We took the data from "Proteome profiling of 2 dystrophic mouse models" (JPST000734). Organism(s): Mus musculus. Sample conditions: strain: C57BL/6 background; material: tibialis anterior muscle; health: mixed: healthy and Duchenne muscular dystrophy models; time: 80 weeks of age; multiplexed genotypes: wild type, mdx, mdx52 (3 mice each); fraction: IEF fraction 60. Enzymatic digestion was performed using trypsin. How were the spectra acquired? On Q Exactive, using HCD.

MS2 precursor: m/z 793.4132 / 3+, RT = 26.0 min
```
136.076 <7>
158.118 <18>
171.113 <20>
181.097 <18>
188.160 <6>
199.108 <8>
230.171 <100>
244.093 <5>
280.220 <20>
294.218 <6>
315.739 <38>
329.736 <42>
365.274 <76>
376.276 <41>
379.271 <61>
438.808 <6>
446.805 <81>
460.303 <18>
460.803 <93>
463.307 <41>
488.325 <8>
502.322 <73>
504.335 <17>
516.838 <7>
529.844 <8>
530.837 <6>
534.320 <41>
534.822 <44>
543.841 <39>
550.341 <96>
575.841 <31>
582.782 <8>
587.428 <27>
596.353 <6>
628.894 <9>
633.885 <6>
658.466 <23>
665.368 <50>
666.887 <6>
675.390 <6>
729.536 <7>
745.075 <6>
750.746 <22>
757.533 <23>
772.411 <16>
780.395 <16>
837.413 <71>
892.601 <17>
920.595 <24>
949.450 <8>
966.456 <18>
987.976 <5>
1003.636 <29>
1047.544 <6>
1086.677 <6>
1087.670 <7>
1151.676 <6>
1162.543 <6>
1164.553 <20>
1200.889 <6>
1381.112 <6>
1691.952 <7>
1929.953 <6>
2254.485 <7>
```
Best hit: [+229.1629]-K[+229.1629]AVYM[+15.9949]M[+15.9949]PTEGDDSSK[+229.1629]
Chance of being right: 99%
Other candidates: nothing close
Mods: a TMT 6/10/11-plex tag on the N-terminus, a TMT 6/10/11-plex tag on K1, oxidation on M5, oxidation on M6 and a TMT 6/10/11-plex tag on K15
Elemental formula: C93[13C]12H171N20[15N]3O34S2
Calculated mass: 2377.2114 Da
Precursor mass error: +2.7 ppm
Intensity explained: 62%
Backbone bonds with an ion: 13 of 14
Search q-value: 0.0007
From protein: Ubiquitin carboxyl-terminal hydrolase 7 (Usp7, Q6A4J8)
Position in protein: 241-255
Organism: Mus musculus
What each peak is:
m/z 136.076: Imm-Y
m/z 171.113: internal-AV
m/z 181.097: internal-PT-H2O
m/z 199.108: internal-PT
m/z 230.171: cleaved tag
m/z 294.218: b1++
m/z 329.736: b2++
m/z 376.276: y1
m/z 379.271: b3++
m/z 460.803: b4++
m/z 463.307: y2
m/z 534.320: b5++
m/z 534.822: b5++ isotope
m/z 550.341: y3
m/z 582.782: y9++
m/z 587.428: b1
m/z 658.466: b2
m/z 665.368: y4
m/z 729.536: a3
m/z 757.533: b3
m/z 780.395: y5
m/z 837.413: y6
m/z 892.601: a4
m/z 920.595: b4
m/z 949.450: b13-H2O++
m/z 966.456: y7
m/z 1003.636: b5-CH4SO
m/z 1164.553: y9